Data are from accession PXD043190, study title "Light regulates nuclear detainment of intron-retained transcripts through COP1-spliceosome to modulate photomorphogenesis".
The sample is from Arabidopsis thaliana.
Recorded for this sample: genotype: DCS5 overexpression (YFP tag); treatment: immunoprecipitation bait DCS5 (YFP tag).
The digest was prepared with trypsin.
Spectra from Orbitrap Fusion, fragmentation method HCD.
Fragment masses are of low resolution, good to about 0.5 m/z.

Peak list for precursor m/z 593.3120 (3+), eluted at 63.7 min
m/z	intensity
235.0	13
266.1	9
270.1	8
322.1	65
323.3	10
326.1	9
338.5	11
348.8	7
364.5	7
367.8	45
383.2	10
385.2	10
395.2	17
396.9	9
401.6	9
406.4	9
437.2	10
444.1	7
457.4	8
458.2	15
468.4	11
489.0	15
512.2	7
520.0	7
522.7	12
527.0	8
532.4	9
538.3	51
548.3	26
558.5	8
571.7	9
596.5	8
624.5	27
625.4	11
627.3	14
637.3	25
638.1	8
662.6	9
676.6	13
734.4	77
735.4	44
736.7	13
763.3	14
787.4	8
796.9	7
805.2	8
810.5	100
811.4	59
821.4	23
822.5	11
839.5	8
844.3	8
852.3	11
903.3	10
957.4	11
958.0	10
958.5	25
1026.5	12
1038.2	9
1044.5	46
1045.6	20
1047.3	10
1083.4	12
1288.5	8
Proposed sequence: SGRPIIADFSPVTDFR, probability 99%
Elemental formula: C80H124N22O24 | Calculated mass: 1776.9159 Da | Intensity explained: 62% | Bonds covered: 9 of 15
Marked peaks: 322.1 = y(2), 437.2 = y(3), 538.3 = y(4), 270.1 = y(4)²⁺, 637.3 = y(5), 734.4 = y(6), 367.8 = y(6)²⁺, 821.4 = y(7), 1083.4 = y(9), 624.5 = b(6), 810.5 = b(8), 957.4 = b(9), 1044.5 = b(10), 522.7 = b(10)²⁺, 571.7 = b(11)²⁺, 396.9 = b(8)-H2O²⁺, 1026.5 = b(10)-H2O, 596.5 = a(6), 625.4 = b(6) iso1, 638.1 = y(5) iso1, 735.4 = y(6) iso1, 811.4 = b(8) iso1, 822.5 = y(7) iso1, 1045.6 = b(10) iso1